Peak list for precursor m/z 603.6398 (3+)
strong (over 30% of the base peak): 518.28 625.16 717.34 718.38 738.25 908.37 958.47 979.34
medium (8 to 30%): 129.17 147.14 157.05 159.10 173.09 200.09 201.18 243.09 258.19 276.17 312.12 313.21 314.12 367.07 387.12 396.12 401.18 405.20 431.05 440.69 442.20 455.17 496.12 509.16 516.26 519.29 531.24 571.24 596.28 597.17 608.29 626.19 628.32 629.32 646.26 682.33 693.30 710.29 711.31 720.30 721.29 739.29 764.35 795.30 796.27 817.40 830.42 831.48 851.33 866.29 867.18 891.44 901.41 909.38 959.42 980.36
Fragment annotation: y1 +K at 147.14 | y2 +E at 276.17 | y3 +E at 405.20 | y4 +L at 518.28 | y5 +Q at 646.26 | y6 +A at 717.34 | y7 +I at 830.42 | y8 +A at 901.41 | y9 +G at 958.47 | b3 +NDH at 367.07 | b4 +E at 496.12 | b5 +E at 625.16 | b5++ at 313.21 | b6 +I at 738.25 | b7 +L at 851.33 | b8 +G at 908.37 | b8++ at 455.17 | b9 +A at 979.34 | y3-H2O at 387.12 | y5-H2O at 628.32 | y5-NH3 at 629.32 | b6-H2O at 720.30 | a6 at 710.29 | y4 iso1 at 519.29 | b5 iso1 at 626.19 | y6 iso1 at 718.38 | b6 iso1 at 739.29 | y7 iso1 at 831.48 | b8 iso1 at 909.38 | y9 iso1 at 959.42 | b9 iso1 at 980.36
Proposed sequence: NDHEEILGAIAQLEEK (high)
PTMs: none
Elemental formula: C77H125N21O29
Calculated monoisotopic mass: 1807.8952 Da
Bond coverage: 13 of 15
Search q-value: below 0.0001
Observed mass: 1807.898 Da

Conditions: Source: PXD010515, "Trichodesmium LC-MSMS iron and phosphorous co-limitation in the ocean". Sampled organism(s): Trichodesmium erythraeum IMS101. Sample conditions: strain: IMS101. Enzyme used for proteolysis: trypsin. MS used: Orbitrap Fusion. Fragments were measured at unit resolution, so match them within 0.5 m/z.